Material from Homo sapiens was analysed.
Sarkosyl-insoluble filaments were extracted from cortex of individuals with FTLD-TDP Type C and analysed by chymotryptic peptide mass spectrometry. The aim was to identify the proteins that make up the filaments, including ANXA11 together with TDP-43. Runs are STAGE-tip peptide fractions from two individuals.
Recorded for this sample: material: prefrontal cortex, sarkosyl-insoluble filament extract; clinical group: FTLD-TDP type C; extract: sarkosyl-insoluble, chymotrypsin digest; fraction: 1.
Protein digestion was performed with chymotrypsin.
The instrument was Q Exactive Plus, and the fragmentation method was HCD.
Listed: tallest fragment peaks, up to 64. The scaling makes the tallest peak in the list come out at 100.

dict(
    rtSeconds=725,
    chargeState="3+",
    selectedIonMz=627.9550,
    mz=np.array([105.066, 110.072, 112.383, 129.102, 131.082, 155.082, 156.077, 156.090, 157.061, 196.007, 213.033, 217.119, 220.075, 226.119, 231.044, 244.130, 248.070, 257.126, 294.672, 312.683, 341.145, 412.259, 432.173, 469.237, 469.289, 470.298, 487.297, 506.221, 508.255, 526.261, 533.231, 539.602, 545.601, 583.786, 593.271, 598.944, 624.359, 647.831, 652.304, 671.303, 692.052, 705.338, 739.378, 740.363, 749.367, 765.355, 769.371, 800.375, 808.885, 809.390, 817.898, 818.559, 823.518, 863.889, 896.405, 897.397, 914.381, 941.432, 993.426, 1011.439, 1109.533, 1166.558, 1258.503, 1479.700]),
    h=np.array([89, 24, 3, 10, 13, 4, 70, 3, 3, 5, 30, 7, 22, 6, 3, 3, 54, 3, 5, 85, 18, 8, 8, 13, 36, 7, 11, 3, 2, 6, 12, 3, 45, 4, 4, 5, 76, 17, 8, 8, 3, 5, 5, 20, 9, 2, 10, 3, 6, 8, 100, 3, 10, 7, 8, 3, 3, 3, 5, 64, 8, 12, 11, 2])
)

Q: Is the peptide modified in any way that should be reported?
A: Yes, this peptide has carbamidomethylation on C2.

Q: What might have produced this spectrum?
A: SC[Carbamidomethyl]PGADKGPASDDPRSKH
Chance of being right: 0.99

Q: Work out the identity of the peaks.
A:
y16++	817.898
y5++	312.683
y5	624.359
y1	156.077
b2	248.070
y16+++	545.601
internal PRSK	469.289
Imm-H	110.072
a2	220.075
internal PGAD	341.145
y12++	647.831
internal PGADK	469.237
y11	1166.558
b13	1258.503
y15++	769.371
y10	1109.533
y16-NH3++	809.390
b17++	863.889
y16-H2O++	808.885
internal PGA	226.119
internal PGADKG	526.261
y13++	705.338
y17+++	598.944
y6	739.378
internal PG	155.082
y11++	583.786
prec++	941.432
internal DK	244.130
b11-NH3++	506.221